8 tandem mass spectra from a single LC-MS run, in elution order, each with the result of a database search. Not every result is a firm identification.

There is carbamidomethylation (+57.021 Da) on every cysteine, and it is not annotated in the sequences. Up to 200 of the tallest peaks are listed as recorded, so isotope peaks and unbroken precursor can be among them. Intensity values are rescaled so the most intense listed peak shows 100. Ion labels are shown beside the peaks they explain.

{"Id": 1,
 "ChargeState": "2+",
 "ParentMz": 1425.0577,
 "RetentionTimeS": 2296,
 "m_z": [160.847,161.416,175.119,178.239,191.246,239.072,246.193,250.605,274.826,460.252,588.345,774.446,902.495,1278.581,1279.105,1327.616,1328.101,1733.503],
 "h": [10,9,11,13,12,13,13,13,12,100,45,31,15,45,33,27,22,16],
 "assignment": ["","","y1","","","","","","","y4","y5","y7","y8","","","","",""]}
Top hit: GYSS(+79.97)PEPDIQDS(+79.97)SGS(+79.97)EAQSVKPSTR
Estimated probability: 0.10
Alternatives: GYS(+79.97)S(+79.97)PEPDIQDSSGS(+79.97)EAQSVKPSTR [0.05]; GYS(+79.97)S(+79.97)PEPDIQDS(+79.97)SGSEAQSVKPSTR [0.05]; GYSS(+79.97)PEPDIQDSS(+79.97)GS(+79.97)EAQSVKPSTR [0.05]; another sequence or form [0.75]
Same sequence; the site is what is uncertain.

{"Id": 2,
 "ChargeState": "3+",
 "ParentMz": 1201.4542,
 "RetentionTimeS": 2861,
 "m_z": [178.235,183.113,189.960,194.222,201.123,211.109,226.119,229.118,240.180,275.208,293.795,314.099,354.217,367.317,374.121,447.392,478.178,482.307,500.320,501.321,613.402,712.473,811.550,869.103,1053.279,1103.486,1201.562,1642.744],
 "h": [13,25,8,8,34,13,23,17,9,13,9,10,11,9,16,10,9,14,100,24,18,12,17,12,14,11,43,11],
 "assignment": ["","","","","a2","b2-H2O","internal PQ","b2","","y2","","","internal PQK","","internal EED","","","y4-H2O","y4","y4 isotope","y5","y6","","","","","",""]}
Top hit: EVEEDS(+79.97)EDEEMSEDEDDS(+79.97)SGEEEVVIPQKK at M+1
Estimated probability: 0.10
Alternatives: EVEEDS(+79.97)EDEEMSEDEDDSS(+79.97)GEEEVVIPQKK at M+1 [0.10]; EVEEDSEDEEMS(+79.97)EDEDDS(+79.97)SGEEEVVIPQKK at M+1 [0.10]; EVEEDSEDEEMS(+79.97)EDEDDSS(+79.97)GEEEVVIPQKK at M+1 [0.10]; another sequence or form [0.60]
Same sequence; the site is what is uncertain.

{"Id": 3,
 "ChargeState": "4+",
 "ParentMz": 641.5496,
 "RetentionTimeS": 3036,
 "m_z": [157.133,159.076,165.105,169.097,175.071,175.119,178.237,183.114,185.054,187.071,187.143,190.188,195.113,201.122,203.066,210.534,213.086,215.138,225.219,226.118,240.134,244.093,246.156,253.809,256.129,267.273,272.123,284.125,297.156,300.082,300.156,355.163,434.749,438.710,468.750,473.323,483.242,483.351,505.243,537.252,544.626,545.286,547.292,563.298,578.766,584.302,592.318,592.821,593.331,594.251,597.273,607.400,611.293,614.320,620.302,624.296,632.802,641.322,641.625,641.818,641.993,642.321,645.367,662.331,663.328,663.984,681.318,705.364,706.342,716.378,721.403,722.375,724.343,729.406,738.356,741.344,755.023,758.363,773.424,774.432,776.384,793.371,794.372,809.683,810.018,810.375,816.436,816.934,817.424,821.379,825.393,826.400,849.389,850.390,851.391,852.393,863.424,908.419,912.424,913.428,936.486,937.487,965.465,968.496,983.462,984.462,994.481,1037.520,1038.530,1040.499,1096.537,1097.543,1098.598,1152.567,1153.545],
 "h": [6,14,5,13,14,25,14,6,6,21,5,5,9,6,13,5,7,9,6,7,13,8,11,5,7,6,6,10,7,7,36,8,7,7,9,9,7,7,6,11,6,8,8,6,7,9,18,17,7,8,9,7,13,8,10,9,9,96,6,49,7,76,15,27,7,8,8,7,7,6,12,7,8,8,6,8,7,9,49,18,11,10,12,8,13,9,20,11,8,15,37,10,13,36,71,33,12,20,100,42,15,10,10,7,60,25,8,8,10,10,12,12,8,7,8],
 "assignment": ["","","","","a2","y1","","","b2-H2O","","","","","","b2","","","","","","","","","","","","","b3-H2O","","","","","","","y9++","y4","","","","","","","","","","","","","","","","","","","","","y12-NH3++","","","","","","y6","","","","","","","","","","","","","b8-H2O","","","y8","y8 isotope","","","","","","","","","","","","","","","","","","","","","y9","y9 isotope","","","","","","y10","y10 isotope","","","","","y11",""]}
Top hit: DSVN(+0.98)GTLARS(+79.97)SLEDTYGAGDGLKR
Estimated probability: 0.70
Alternatives: DSVNGTLARSS(+79.97)LEDTYGAGDGLKR at M+1 [0.05]; another sequence or form [0.25]

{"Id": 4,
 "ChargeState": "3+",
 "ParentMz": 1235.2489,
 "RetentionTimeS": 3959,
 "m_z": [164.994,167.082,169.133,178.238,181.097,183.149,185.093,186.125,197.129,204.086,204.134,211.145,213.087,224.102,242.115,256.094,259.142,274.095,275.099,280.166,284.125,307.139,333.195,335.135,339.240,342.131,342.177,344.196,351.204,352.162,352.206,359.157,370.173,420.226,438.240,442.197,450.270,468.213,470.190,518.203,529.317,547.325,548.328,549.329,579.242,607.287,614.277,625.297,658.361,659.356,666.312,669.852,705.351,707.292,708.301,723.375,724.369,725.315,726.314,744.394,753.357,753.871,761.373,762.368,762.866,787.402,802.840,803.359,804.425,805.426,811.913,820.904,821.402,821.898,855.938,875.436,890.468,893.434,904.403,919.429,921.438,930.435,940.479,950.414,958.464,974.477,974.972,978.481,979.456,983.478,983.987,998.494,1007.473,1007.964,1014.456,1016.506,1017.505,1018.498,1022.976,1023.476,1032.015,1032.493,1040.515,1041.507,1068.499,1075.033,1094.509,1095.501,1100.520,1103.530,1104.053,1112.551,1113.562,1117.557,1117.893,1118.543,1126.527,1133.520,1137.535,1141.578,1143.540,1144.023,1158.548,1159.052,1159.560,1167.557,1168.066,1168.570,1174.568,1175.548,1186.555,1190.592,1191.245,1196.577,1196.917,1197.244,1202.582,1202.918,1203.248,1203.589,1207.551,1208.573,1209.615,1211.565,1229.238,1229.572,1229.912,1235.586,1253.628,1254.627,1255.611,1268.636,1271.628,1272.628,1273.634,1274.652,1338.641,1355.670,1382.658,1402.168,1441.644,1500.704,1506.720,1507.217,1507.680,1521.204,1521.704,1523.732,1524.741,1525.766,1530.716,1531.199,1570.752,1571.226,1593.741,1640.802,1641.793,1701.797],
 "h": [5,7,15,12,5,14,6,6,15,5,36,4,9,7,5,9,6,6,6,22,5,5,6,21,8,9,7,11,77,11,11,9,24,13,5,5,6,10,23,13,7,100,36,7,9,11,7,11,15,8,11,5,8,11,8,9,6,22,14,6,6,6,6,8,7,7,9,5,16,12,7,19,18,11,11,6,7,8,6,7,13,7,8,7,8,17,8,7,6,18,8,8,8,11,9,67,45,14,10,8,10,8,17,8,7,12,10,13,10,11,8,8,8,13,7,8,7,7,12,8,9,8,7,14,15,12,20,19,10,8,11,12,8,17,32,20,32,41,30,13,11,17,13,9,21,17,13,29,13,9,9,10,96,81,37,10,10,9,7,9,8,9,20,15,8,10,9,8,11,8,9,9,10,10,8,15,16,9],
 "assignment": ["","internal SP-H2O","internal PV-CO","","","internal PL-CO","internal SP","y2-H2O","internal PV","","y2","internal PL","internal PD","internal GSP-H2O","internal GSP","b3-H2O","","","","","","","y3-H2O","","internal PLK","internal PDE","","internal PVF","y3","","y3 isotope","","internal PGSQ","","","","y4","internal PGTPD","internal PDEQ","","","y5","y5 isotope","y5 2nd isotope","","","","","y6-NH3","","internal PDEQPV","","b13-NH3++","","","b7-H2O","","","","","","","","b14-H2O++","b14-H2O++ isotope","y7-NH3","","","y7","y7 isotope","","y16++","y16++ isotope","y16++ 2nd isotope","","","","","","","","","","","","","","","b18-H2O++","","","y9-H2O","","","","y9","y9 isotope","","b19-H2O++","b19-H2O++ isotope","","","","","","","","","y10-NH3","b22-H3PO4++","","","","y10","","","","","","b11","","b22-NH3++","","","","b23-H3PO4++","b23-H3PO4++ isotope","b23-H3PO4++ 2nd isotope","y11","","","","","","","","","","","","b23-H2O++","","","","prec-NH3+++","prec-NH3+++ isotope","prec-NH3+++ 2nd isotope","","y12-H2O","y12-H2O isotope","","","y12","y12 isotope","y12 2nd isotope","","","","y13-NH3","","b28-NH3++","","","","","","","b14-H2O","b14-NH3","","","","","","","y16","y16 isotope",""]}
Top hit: EGSPLKEESLAREDS(+79.97)PLGSPGSQPGTPDEQPVFGK at M+1
Estimated probability: 0.45
Alternatives: EGSPLKEESLAREDSPLGS(+79.97)PGSQPGTPDEQPVFGK at M+1 [0.20]; EGS(+79.97)PLKEESLAREDSPLGSPGSQPGTPDEQPVFGK at M+1 [0.15]; another sequence or form [0.20]
Same sequence; the site is what is uncertain.
Protein: Ermin (Ermn, Q5EBJ4)

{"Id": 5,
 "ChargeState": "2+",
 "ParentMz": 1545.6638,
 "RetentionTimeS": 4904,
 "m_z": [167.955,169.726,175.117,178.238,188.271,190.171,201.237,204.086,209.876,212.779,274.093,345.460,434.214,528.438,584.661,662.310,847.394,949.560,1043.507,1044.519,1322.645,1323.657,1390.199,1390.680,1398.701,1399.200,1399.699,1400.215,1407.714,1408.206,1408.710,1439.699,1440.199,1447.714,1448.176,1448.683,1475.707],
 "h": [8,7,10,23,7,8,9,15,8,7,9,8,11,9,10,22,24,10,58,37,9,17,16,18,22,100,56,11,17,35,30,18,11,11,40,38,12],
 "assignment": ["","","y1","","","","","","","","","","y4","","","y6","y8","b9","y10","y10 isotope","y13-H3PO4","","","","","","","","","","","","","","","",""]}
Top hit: GRIPIVAQNS(+79.97)EEES(+79.97)PLS(+79.97)PVGQPMGMAR
Estimated probability: 0.75
Alternatives: another sequence or form [0.25]

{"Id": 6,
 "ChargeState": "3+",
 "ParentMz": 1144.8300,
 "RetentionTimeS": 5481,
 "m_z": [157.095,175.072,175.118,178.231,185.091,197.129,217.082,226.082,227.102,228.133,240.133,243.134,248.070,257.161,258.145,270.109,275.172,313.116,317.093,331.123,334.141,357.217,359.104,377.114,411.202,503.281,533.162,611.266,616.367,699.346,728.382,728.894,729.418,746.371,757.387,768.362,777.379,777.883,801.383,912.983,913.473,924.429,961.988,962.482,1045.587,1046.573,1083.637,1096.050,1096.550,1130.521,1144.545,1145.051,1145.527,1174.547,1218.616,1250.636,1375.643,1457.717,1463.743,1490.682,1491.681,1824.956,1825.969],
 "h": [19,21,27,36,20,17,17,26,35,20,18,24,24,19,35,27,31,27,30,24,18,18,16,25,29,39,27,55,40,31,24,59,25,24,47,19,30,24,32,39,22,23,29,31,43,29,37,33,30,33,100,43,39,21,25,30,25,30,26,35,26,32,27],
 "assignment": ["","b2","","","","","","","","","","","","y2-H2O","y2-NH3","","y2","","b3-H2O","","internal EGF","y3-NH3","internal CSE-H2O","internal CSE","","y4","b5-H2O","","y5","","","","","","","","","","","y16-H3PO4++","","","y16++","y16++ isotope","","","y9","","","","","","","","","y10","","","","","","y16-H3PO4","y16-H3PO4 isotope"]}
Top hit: SSCSEYS(+79.97)PSIESDPEGFEIS(+79.97)PEKIIEVQK at M+1
Estimated probability: 0.40
Alternatives: SSCSEYSPSIES(+79.97)DPEGFEIS(+79.97)PEKIIEVQK at M+1 [0.25]; SSCSEYSPS(+79.97)IESDPEGFEIS(+79.97)PEKIIEVQK at M+1 [0.10]; SSCSEY(+79.97)SPSIESDPEGFEIS(+79.97)PEKIIEVQK at M+1 [0.05]; another sequence or form [0.20]
Same sequence; the site is what is uncertain.
Protein: Protein piccolo (Pclo, Q9QYX7)

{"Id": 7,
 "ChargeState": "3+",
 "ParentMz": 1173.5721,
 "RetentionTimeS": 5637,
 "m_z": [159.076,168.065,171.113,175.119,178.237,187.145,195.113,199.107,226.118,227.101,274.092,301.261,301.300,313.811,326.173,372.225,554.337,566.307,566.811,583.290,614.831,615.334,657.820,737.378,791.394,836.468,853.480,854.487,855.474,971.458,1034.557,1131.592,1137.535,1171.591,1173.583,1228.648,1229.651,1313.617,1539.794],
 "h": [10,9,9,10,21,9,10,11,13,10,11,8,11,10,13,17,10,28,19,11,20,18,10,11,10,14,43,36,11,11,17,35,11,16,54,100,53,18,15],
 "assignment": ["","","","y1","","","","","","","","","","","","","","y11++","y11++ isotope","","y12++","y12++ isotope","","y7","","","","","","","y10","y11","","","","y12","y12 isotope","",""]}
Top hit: ISKFS(+79.97)PIEEAKDVESDLASYPPPTVSSSLTSR at M+1
Estimated probability: 0.40
Alternatives: IS(+79.97)KFSPIEEAKDVESDLASYPPPTVSSSLTSR at M+1 [0.10]; ISKFSPIEEAKDVES(+79.97)DLASYPPPTVSSSLTSR at M+1 [0.05]; ISKFSPIEEAKDVESDLAS(+79.97)YPPPTVSSSLTSR at M+1 [0.05]; another sequence or form [0.40]
Same sequence; the site is what is uncertain.

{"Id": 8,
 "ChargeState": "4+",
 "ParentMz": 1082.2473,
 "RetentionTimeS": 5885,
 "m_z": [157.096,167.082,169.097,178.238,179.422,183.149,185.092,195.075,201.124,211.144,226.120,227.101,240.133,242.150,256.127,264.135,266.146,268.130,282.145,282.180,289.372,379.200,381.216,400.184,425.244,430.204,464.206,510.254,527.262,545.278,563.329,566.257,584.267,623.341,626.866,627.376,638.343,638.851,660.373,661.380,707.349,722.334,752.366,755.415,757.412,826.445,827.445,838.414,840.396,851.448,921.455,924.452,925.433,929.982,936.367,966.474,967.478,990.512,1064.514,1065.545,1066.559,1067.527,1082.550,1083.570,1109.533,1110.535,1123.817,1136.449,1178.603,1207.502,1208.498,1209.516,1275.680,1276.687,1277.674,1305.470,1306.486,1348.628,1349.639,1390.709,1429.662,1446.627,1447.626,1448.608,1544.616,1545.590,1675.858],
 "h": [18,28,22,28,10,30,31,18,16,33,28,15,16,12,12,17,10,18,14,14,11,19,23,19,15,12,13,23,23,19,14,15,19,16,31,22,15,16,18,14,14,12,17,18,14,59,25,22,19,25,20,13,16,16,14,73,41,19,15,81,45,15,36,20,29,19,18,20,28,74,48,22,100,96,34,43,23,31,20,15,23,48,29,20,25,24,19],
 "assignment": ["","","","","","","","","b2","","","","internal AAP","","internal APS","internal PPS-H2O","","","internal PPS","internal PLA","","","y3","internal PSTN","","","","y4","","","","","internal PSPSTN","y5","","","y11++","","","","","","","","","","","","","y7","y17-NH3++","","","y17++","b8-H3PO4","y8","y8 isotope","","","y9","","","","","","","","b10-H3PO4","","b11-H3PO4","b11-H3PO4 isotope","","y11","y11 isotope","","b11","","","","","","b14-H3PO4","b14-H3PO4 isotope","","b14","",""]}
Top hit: SLLRS(+79.97)DS(+79.97)DEAAPAAPS(+79.97)PPPSPLAPSPSTNPLVDVELESFK
Estimated probability: 0.20
Alternatives: SLLRS(+79.97)DS(+79.97)DEAAPAAPSPPPS(+79.97)PLAPSPSTNPLVDVELESFK [0.20]; S(+79.97)LLRSDS(+79.97)DEAAPAAPS(+79.97)PPPSPLAPSPSTNPLVDVELESFK [0.10]; S(+79.97)LLRS(+79.97)DSDEAAPAAPS(+79.97)PPPSPLAPSPSTNPLVDVELESFK [0.10]; another sequence or form [0.40]
Same sequence; the site is what is uncertain.

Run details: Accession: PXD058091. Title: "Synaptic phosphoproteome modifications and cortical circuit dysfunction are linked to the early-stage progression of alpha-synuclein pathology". The analysed material came from Mus musculus. Recorded for this sample: strain: C57; material: sensorimotor cortex homogenate; treatment: monomeric alpha-synuclein (control); time: 3 months post-injection; extract: phosphopeptide enrichment (PolyMAC). Proteolysis: trypsin. Instrument = Orbitrap Fusion Lumos; fragmentation = HCD.